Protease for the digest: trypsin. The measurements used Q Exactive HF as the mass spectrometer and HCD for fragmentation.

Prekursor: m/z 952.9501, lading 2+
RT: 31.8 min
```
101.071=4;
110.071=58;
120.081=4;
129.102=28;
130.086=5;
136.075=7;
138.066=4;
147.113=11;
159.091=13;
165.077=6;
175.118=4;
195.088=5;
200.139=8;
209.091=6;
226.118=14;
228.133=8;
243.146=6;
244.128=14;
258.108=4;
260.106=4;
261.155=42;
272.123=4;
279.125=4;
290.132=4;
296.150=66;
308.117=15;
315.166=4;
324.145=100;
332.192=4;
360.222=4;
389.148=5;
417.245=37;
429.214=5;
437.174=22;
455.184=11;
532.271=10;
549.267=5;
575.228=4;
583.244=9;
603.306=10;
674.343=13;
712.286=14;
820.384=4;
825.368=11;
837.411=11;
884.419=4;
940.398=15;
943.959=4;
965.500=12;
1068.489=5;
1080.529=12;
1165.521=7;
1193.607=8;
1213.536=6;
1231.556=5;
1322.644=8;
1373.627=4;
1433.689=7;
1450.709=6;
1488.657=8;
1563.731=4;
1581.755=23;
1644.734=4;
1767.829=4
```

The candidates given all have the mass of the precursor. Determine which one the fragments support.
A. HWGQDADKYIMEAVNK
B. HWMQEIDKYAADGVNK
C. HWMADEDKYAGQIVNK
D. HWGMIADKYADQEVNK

Option B, HWMQEIDKYAADGVNK. Matched b and y fragment ions: 8 for A, 27 for B, 10 for C and 8 for D.

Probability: 99%
Peak labels: 101.071 [Q immonium], 110.071 [H immonium], 129.102 [y1-H2O], 130.086 [y1-NH3], 136.075 [Y immonium], 147.113 [y1], 159.091 [W immonium], 243.146 [y2-H2O], 244.128 [y2-NH3], 258.108 [QE internal], 260.106 [MQ internal], 261.155 [y2], 272.123 [DGV internal], 296.150 [a2], 324.145 [b2], 360.222 [y3], 389.148 [MQE internal], 417.245 [y4], 437.174 [b3-H2O], 455.184 [b3], 532.271 [y5], 575.228 [WMQE internal], 583.244 [b4], 603.306 [y6], 674.343 [y7], 712.286 [b5], 820.384 [y8-NH3], 825.368 [b6], 837.411 [y8], 884.419 [y15^2], 940.398 [b7], 965.500 [y9], 1068.489 [b8], 1080.529 [y10], 1193.607 [y11], 1213.536 [b9-H2O], 1231.556 [b9], 1322.644 [y12], 1373.627 [b11], 1433.689 [y13-NH3], 1450.709 [y13], 1488.657 [b12], 1563.731 [y14-H2O], 1581.755 [y14], 1644.734 [b14], 1767.829 [y15]